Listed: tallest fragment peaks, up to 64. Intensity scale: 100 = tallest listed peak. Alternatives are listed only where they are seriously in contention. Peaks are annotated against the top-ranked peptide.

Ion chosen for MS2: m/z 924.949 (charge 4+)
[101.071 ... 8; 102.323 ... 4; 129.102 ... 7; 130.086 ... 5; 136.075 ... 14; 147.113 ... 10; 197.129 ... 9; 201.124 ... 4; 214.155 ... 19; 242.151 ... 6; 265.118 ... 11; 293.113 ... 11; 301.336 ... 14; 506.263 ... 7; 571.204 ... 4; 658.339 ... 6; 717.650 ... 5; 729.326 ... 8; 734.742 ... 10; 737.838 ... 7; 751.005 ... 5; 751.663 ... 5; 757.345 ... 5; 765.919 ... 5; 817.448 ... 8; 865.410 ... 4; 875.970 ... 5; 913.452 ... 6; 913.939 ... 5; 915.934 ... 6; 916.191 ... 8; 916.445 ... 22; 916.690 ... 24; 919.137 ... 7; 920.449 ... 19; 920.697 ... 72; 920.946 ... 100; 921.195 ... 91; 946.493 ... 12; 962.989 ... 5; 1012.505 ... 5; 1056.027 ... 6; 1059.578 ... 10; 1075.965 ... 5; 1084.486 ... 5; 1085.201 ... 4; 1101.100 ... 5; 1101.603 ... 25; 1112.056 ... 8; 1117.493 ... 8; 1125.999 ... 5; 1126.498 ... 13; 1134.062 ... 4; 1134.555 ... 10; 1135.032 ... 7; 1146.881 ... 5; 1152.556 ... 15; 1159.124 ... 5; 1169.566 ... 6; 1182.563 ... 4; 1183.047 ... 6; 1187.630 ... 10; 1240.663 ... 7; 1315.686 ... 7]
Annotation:
920.946,p-NH3^4 M+1
921.195,p-NH3^4 M+2
920.697,p-NH3^4
920.449,p-H2O^4
214.155,a2
1152.556,y29^3
136.075,immonium Y
1126.498,b19-NH3^2
946.493,y8
147.113,y1
1187.630,y10
1059.578,y9
1112.056,y19^2
817.448,y7
101.071,a1
729.326,b12-NH3^2
1315.686,y11
1135.032,b19^2
129.102,y1-H2O
737.838,b12^2
242.151,b2
1183.047,b20-NH3^2
1169.566,y20^2
658.339,y11^2
1125.999,b19-H2O^2
130.086,y1-NH3
1084.486,b18^2
1075.965,b18-NH3^2
1085.201,y27^3
1182.563,b20-H2O^2
Peptide candidates:
#1 QLSDIEERHNHDLSSYQDTIQQLENELRGTK | 0.90
Modifications: none
Formula: C154H246N48O58
Intensity explained: 65%
Source protein: Neurofilament medium polypeptide (Nefm, P08553)
Position in protein: 342-372
Protein's organism: Mus musculus
Observed mass: 3695.767 Da
Order not fixed by the main ion series: Q1-L2, S3-D4, I5-H11, L13-D18, N25-T30

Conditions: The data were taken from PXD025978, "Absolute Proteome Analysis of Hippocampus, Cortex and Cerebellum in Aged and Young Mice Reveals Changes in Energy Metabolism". In terms of species, the sample is from Mus musculus. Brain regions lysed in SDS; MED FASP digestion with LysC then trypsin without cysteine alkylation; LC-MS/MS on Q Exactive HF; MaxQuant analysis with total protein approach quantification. Experimental condition: strain: C57BL/10J; extract: SDS lysate, MED FASP LysC and trypsin digest. The digestion used trypsin. MS2 spectra: HCD, acquired on Q Exactive HF.